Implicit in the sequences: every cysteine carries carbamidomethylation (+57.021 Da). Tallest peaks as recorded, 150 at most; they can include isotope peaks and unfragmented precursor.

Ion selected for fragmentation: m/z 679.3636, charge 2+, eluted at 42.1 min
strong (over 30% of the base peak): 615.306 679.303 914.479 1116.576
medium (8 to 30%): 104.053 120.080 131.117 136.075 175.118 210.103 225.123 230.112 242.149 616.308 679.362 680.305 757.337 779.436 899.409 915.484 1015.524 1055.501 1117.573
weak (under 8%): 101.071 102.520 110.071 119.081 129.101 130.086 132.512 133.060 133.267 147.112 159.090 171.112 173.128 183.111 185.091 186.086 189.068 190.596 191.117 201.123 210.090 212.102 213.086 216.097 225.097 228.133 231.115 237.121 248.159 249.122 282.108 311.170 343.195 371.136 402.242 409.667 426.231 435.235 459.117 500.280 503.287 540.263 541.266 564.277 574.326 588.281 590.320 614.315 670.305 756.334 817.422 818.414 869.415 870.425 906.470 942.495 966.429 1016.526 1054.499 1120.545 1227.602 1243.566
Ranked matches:
1. IQTTPGWANTLR	very strong
Chemical formula: C60H96N18O18 | Bonds covered: 7 of 11
Marked peaks: 914.48 y8 | 1116.58 y10 | 242.15 b2 | 915.48 y8 13C | 175.12 y1 | 1015.52 y9 | 1117.57 y10 13C | 679.36 precursor 2+ | 225.12 b2-NH3 | 426.23 b4-H2O | 343.20 b3 | 574.33 y5 | 1227.60 y11-NH3 | 817.42 y7 | 614.32 y11-NH3 2+ | 101.07 Q immonium | 1016.53 y9 13C | 503.29 y4 | 159.09 W immonium

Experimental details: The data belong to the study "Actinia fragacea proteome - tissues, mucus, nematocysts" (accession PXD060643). The origin of the sample is Actinia fragacea. Recorded for this sample: extract: SDT buffer protein extract, trypsin digest. Digest: trypsin. Spectrometer: Q Exactive HF.